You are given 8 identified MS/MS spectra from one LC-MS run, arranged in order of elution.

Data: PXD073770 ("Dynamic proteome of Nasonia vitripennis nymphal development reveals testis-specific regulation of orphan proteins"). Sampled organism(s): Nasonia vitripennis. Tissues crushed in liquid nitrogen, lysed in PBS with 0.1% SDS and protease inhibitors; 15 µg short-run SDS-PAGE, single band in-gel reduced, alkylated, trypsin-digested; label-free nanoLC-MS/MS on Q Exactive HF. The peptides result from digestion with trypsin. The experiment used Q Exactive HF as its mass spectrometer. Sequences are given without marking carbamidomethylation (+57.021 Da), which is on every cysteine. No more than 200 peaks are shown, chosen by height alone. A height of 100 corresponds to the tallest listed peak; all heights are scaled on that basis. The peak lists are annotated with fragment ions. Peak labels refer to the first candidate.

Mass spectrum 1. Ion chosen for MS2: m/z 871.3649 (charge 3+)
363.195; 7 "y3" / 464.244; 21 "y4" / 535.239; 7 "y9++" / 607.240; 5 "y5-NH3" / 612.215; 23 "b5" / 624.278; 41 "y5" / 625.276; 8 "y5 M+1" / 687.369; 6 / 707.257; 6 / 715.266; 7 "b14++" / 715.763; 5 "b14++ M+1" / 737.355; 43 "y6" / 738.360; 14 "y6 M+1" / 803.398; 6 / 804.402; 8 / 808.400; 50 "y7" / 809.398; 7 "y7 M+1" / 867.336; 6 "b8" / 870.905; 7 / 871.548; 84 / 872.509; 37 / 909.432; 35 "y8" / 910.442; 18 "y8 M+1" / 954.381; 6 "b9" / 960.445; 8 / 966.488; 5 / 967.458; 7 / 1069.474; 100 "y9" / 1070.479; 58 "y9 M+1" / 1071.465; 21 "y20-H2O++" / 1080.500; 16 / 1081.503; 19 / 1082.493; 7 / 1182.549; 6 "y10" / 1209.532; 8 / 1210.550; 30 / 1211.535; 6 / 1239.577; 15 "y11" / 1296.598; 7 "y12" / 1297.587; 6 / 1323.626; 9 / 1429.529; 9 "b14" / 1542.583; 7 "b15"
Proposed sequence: ADHQCPTGSSCNGGICTALCTSTR selected as M+1 (confidence 98%)
Molecular formula: C99H163N35O40S4; Calculated mass: 2610.0679 Da; From protein: Dumpy (A0A7M7QVF9); Position in protein: 2074-2097

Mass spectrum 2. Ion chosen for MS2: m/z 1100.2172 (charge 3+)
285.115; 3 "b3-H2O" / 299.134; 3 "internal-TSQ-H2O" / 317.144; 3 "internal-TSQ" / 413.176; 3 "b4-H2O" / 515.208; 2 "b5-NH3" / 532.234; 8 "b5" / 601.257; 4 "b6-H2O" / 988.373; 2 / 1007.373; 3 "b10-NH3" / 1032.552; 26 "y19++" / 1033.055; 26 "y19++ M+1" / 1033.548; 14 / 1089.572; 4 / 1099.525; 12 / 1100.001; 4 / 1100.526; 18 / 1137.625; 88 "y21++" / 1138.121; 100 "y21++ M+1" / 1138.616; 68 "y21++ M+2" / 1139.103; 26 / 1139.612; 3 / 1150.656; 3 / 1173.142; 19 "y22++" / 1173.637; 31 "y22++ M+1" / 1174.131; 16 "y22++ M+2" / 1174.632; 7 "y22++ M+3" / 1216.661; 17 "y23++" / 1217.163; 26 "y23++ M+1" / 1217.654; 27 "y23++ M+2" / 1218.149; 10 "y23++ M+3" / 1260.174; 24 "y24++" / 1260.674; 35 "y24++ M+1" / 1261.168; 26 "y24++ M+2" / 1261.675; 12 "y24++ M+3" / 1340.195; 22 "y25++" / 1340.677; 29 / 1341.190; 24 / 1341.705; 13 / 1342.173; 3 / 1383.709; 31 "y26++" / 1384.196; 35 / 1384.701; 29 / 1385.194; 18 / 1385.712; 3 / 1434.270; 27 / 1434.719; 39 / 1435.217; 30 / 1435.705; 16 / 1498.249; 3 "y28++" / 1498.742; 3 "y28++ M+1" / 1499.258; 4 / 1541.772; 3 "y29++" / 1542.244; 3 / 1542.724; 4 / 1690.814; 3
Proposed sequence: NTSQTSCSSAPLPSTSLSAVQCLNPAPIRPR selected as M+1 (confidence 90%)
Molecular formula: C136H229N43O48S2; Calculated mass: 3296.6242 Da; From protein: Uncharacterized protein (A0A7M7HH13); Position in protein: 75-105

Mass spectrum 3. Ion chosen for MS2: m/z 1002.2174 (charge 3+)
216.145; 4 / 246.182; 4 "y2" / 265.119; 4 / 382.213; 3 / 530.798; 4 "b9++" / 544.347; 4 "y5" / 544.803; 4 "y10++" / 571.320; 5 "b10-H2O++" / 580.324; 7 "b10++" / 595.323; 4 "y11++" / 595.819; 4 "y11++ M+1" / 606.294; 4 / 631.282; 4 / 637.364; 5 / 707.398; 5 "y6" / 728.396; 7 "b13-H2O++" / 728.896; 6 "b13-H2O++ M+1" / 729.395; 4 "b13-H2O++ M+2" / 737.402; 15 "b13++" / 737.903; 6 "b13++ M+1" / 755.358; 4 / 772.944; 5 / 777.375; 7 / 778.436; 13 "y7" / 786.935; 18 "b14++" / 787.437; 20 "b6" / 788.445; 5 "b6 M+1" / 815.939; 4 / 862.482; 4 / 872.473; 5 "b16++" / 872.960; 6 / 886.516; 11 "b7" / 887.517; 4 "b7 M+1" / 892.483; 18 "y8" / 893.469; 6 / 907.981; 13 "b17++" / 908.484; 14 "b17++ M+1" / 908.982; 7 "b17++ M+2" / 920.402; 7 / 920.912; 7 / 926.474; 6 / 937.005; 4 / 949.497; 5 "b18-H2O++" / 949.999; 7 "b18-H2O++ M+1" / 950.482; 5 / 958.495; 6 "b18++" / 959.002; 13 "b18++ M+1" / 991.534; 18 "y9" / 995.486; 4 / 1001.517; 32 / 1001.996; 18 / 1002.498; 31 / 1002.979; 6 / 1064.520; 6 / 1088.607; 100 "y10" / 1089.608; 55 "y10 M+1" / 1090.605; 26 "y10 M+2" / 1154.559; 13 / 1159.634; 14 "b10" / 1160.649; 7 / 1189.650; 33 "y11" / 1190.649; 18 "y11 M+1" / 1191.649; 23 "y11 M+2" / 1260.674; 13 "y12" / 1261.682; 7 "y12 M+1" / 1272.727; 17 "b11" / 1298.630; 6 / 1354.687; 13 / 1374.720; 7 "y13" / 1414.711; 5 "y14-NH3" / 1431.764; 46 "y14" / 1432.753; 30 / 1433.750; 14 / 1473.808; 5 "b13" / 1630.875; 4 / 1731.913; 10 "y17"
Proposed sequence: RKEPLYVSSVISNVGNATPVNAYNAIVK selected as M+1 (confidence 99%)
Molecular formula: C134H219N37O41; Calculated mass: 3002.6189 Da; From protein: Uncharacterized protein (A0A7M7H5T0); Position in protein: 322-349

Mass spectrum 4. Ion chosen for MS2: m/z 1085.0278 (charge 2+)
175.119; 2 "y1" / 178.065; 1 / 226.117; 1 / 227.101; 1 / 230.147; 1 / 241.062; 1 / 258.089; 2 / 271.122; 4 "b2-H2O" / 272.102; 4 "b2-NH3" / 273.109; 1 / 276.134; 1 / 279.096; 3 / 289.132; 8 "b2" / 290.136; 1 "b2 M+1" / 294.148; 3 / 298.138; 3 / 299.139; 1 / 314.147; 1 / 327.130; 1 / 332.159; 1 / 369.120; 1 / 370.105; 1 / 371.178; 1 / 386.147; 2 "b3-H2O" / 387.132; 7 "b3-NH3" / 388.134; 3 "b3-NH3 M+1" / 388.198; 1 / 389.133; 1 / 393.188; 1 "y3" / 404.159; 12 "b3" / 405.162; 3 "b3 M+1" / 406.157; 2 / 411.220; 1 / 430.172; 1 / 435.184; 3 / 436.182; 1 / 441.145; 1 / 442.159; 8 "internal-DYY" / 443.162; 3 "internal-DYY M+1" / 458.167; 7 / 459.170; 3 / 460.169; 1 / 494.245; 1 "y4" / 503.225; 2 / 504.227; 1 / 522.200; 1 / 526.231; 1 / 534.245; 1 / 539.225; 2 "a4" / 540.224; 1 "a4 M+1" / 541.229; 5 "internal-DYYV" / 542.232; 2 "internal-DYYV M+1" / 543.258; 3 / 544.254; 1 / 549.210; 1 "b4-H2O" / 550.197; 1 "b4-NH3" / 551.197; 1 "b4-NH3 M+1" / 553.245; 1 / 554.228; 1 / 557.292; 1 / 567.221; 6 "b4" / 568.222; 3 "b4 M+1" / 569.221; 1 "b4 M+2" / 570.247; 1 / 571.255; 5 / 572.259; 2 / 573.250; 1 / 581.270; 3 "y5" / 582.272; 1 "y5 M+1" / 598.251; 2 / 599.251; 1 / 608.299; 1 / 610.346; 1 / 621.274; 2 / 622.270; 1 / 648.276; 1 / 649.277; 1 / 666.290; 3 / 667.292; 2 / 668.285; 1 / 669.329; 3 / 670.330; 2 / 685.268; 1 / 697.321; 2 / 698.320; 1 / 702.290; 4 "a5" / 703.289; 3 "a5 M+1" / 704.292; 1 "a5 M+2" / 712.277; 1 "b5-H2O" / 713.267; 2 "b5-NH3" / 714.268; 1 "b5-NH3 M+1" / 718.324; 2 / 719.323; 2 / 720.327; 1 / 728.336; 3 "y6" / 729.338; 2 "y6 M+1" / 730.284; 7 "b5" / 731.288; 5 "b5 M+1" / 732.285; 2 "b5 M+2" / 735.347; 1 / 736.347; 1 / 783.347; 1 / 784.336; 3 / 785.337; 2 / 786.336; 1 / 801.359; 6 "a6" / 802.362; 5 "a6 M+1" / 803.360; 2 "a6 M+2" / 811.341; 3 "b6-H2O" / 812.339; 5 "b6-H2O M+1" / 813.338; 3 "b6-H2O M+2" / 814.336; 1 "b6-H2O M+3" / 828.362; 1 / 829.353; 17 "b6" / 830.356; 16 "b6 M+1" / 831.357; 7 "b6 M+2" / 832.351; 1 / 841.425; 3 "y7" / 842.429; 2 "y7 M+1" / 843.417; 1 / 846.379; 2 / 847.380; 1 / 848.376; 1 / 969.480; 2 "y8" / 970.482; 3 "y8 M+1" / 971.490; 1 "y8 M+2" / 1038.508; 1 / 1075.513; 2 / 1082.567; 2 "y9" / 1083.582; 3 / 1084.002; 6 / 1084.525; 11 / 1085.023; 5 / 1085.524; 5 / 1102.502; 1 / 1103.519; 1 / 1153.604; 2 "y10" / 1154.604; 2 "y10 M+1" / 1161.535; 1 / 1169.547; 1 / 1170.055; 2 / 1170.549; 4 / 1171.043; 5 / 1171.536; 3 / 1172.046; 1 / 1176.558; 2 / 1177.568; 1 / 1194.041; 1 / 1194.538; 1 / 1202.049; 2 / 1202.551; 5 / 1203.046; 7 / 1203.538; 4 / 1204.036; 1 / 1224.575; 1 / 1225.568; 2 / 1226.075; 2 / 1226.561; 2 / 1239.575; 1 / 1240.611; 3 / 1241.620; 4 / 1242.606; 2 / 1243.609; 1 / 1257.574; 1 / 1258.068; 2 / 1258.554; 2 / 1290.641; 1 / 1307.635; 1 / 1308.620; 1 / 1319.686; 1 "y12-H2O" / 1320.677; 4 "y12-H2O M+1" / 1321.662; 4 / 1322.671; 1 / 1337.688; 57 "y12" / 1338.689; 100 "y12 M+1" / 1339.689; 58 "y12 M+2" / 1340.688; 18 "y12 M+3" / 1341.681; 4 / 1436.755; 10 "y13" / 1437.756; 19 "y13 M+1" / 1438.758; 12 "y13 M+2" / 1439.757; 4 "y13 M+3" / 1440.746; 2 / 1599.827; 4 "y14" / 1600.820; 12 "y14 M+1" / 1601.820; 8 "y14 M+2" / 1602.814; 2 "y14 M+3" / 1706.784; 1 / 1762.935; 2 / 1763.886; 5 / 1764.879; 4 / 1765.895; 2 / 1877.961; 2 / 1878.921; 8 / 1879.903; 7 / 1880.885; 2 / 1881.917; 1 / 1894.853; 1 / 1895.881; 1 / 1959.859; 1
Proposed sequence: CKDYYVPSALQLFSTSMR selected as M+3 (confidence 99%)
Molecular formula: C96H148N24O29S2; Calculated mass: 2165.0285 Da

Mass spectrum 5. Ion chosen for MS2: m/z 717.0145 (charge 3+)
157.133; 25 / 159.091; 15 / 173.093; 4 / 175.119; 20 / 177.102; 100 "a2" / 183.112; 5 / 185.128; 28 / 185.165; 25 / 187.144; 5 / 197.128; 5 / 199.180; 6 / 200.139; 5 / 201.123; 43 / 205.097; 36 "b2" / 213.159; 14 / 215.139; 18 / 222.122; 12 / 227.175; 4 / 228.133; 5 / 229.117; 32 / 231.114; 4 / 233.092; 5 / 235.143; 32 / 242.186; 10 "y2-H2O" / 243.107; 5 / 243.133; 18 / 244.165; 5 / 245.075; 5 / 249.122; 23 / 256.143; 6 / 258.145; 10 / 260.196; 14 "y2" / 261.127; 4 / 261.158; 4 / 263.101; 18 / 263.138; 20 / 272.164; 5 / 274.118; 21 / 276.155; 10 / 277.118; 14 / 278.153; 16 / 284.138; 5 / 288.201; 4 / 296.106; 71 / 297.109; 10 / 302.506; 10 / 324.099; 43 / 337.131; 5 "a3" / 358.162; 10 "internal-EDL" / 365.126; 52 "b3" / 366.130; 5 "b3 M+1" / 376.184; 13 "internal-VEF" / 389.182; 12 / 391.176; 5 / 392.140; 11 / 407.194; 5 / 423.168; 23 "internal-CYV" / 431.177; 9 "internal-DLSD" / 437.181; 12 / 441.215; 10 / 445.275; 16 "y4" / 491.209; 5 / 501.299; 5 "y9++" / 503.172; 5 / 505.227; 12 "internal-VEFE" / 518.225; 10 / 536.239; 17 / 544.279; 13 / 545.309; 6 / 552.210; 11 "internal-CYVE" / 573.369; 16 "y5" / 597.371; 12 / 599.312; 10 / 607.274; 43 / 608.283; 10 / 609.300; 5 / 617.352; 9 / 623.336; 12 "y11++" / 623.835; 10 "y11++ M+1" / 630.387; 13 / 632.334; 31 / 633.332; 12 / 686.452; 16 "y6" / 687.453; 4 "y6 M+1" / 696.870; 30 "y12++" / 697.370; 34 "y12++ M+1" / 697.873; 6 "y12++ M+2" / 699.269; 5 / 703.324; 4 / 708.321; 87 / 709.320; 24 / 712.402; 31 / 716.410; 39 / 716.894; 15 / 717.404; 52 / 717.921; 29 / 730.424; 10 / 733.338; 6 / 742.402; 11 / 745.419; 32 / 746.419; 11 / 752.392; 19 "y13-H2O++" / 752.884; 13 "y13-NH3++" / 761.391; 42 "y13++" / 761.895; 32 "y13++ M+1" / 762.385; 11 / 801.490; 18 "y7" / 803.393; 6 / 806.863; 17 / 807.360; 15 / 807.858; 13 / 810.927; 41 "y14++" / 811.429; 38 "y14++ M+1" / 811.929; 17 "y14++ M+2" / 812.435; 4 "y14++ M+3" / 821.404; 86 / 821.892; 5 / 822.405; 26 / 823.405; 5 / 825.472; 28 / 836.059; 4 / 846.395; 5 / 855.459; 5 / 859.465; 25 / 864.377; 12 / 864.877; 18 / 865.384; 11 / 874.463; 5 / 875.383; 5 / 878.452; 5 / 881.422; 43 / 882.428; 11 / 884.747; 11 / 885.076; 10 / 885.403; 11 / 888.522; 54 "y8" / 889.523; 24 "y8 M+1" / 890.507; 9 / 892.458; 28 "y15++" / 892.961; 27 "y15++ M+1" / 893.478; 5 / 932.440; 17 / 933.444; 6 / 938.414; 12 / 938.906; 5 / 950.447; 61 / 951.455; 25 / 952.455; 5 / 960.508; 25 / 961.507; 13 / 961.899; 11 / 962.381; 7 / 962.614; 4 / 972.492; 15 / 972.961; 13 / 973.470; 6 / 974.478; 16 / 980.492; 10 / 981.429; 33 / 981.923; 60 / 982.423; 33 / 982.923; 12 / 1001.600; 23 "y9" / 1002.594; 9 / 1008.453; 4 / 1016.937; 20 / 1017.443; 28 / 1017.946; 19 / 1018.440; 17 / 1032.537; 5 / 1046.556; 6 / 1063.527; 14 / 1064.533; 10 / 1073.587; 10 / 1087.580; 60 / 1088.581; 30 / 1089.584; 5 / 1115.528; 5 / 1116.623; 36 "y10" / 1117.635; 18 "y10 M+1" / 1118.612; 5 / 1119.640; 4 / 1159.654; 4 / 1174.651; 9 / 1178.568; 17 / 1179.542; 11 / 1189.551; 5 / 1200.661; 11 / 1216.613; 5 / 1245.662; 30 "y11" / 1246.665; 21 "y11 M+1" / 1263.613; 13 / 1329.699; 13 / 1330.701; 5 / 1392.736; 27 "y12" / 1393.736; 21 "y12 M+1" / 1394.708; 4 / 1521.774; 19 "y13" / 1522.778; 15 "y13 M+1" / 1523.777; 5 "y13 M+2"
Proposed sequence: GFCYVEFEDLSDLKNAIK selected as M+1 (confidence 99%)
Molecular formula: C97H146N22O31S; Calculated mass: 2147.0245 Da; From protein: Eukaryotic translation initiation factor 4H (100114300, A0A7M7HDG2); Position in protein: 69-86

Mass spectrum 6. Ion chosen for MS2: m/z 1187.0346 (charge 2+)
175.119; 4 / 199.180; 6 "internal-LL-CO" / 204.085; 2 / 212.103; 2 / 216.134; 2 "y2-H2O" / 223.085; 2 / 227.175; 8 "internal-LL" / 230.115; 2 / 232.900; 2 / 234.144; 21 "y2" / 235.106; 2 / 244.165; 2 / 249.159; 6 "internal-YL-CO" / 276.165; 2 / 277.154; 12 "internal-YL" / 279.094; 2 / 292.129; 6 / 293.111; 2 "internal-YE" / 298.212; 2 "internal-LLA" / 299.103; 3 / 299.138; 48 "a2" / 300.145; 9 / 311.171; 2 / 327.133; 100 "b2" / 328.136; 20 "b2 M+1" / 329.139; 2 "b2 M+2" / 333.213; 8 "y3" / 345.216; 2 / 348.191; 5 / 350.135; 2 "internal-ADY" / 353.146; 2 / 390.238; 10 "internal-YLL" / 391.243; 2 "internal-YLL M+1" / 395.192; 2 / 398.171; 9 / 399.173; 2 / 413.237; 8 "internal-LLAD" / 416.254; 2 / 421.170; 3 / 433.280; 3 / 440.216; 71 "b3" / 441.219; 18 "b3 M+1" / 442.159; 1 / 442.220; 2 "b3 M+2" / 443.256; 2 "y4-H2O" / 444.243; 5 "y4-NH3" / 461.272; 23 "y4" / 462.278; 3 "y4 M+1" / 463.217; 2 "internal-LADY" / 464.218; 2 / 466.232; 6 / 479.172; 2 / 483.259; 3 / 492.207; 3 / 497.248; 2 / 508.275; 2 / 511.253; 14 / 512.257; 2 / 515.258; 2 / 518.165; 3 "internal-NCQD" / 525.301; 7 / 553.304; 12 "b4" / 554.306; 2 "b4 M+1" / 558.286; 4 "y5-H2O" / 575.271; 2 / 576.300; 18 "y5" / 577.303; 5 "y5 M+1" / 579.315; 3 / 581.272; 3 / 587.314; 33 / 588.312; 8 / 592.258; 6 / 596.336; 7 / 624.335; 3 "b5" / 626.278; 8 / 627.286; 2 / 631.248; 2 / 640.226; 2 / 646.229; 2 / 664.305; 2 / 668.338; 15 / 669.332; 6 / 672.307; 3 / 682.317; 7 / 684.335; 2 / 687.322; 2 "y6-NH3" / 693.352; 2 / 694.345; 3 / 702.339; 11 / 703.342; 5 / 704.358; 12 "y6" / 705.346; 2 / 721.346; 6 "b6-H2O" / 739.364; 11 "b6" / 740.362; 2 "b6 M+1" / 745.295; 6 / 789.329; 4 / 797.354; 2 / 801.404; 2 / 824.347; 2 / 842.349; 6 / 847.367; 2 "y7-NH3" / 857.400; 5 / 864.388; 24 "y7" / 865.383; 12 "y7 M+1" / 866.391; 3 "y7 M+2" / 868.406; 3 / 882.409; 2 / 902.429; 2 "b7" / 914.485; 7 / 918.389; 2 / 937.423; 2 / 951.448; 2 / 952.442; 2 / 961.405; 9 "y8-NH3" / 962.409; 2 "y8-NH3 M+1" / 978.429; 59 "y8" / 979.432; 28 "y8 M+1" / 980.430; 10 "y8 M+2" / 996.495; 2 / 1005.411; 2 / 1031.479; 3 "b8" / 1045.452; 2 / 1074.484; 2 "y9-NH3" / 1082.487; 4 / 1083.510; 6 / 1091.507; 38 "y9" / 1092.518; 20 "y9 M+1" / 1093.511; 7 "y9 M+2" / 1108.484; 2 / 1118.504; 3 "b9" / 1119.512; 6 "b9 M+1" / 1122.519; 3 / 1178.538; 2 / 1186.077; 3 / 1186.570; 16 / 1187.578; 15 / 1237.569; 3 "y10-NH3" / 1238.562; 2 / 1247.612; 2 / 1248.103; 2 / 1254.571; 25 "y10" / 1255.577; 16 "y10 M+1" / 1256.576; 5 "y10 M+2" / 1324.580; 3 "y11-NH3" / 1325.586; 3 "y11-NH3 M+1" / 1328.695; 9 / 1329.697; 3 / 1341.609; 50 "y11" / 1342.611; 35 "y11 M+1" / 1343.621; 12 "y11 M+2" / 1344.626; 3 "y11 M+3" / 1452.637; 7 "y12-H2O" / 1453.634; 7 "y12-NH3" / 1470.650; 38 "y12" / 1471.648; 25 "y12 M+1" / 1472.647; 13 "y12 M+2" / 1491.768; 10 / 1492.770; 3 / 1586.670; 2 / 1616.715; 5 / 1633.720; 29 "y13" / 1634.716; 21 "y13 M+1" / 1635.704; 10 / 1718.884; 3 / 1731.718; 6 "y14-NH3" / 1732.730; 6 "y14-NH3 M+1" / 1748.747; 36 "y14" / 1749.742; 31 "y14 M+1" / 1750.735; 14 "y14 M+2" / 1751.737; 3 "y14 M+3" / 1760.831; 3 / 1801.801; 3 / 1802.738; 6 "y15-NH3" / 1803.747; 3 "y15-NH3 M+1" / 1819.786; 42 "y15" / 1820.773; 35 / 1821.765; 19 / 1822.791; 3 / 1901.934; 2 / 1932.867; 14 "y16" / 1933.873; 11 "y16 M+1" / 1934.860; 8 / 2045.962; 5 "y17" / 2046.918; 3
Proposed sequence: YYLLADYESYINCQDQVSK selected as M+1 (confidence 90%)
Molecular formula: C106H154N24O36S; Calculated mass: 2371.0678 Da; From protein: Alpha-1,4 glucan phosphorylase (100117812, A0A7M7H8P1); Position in protein: 772-790

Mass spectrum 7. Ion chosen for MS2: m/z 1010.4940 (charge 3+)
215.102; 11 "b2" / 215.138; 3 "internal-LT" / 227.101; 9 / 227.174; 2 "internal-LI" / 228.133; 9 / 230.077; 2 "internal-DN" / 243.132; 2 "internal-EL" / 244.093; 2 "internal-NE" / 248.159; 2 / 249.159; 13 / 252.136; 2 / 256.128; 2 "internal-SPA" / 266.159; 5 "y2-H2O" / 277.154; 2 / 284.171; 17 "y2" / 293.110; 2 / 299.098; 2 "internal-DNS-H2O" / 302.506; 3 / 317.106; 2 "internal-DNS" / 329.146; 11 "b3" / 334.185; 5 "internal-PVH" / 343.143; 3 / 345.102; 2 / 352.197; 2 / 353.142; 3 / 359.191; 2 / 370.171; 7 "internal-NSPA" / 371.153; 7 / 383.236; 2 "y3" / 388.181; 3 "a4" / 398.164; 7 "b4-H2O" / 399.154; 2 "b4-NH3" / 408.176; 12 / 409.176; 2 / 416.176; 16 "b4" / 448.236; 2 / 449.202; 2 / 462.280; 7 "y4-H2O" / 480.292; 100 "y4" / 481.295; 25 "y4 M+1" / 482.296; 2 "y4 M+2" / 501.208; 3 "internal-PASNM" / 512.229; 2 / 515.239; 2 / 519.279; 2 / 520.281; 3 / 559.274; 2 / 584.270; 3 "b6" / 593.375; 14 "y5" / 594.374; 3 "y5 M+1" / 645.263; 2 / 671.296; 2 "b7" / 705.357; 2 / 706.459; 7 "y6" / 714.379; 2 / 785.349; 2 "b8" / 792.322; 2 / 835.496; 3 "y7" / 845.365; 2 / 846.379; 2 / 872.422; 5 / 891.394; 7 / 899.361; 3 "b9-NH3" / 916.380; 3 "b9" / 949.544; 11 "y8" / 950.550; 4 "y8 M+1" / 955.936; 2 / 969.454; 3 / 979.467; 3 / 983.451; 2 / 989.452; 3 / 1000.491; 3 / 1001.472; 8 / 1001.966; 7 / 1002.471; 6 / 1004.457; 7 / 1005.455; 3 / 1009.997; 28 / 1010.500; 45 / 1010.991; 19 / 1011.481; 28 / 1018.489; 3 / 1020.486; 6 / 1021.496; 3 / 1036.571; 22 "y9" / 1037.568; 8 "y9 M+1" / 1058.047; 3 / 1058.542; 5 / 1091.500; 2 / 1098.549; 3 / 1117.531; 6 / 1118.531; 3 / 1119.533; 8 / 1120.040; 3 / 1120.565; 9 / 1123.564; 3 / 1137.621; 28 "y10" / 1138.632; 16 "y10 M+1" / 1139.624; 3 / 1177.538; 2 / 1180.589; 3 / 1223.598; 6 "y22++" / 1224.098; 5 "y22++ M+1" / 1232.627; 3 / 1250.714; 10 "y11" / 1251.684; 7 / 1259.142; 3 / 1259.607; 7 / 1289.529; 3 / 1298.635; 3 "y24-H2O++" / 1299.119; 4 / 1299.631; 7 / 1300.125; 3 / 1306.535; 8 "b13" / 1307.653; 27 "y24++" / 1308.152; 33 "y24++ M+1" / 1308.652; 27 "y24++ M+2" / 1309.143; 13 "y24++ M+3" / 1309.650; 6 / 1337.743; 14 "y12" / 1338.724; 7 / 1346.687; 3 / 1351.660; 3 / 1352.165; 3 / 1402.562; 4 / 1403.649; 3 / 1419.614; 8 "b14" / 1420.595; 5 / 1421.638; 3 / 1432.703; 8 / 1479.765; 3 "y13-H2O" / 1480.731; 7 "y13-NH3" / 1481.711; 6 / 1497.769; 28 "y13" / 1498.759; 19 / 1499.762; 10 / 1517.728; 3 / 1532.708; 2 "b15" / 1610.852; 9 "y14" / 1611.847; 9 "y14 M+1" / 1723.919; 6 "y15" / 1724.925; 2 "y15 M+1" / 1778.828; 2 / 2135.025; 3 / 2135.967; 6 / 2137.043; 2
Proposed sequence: VDNSPASNMGGFELICSLTSNEIIPVHK (confidence 99%)
Molecular formula: C130H209N35O44S2; Calculated mass: 3028.4634 Da; From protein: Presequence protease, mitochondrial (100120144, A0A7M7G4T9); Position in protein: 4-31

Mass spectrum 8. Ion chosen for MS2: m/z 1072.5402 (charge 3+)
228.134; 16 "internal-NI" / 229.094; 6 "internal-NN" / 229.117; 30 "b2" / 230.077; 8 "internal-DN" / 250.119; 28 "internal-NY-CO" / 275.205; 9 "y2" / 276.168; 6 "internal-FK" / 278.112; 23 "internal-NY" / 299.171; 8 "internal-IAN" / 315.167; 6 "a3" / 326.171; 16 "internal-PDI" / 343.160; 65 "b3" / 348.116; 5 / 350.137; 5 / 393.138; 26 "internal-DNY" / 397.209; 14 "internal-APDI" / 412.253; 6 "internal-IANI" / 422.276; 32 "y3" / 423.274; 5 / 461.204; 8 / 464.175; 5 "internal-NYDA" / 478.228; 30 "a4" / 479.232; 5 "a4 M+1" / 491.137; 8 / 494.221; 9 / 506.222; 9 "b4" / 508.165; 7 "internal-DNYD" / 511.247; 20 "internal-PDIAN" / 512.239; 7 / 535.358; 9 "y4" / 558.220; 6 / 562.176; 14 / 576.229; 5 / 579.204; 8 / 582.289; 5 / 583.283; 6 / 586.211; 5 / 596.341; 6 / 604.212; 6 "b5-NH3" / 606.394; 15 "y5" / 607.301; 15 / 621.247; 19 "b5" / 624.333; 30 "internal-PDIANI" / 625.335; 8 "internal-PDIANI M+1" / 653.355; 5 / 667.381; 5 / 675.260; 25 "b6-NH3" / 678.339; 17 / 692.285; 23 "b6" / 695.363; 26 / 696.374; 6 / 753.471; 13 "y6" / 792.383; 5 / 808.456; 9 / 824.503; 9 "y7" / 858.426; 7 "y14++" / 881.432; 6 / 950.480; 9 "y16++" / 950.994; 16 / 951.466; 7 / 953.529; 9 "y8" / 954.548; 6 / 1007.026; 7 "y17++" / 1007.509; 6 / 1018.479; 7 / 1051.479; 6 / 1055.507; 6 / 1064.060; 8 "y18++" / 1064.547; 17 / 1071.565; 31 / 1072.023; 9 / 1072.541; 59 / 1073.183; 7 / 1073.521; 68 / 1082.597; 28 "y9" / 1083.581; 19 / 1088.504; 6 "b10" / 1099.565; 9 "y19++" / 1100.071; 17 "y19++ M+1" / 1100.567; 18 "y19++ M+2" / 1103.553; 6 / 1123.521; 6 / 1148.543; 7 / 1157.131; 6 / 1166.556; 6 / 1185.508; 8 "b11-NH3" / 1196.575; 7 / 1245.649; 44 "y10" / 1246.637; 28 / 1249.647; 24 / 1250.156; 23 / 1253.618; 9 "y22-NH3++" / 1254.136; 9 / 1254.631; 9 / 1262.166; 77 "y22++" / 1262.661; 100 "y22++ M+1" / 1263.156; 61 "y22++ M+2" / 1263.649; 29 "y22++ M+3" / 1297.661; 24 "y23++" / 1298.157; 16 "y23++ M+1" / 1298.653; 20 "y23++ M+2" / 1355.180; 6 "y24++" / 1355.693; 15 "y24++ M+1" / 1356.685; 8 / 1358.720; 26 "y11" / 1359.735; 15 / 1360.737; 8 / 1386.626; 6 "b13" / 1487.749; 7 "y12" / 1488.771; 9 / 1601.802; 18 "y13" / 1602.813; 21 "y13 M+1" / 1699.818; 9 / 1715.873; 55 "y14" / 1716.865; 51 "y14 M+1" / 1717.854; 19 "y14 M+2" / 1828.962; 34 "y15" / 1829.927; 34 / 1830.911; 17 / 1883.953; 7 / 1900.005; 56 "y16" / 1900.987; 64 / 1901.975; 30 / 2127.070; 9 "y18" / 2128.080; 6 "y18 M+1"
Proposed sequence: LDNYDAPDIANIAINNELYEEAFAIFKK selected as M+1 (confidence 99%)
Molecular formula: C147H220N34O47; Calculated mass: 3213.5870 Da; From protein: Clathrin heavy chain (100114717, A0A7M7LK07); Position in protein: 1047-1074